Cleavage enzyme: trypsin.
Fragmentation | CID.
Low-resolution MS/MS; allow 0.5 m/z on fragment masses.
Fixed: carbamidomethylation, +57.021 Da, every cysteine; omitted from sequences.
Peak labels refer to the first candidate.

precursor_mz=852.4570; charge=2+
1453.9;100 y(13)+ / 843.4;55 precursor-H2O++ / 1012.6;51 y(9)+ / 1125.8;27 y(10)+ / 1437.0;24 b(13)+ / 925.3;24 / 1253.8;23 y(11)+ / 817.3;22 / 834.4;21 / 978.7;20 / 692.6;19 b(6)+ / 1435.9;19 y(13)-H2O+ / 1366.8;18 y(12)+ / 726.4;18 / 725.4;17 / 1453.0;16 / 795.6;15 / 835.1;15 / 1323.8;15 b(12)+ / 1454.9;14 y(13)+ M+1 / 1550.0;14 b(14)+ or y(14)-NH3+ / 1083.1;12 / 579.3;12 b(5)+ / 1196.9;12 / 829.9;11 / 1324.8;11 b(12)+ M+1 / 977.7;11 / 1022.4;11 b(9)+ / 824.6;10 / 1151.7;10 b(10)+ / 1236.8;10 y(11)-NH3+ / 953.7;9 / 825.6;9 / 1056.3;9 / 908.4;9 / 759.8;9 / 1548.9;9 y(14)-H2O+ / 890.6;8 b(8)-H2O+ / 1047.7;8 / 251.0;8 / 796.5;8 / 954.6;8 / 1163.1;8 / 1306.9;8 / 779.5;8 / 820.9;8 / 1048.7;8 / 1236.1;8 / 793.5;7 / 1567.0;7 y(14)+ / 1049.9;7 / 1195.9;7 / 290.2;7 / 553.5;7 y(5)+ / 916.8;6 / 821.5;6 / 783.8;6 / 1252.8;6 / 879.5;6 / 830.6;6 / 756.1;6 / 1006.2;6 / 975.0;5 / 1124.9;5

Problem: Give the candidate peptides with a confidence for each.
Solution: HLSIQLSENEGDIIK[Label:13C(6)15N(2)] (0.99)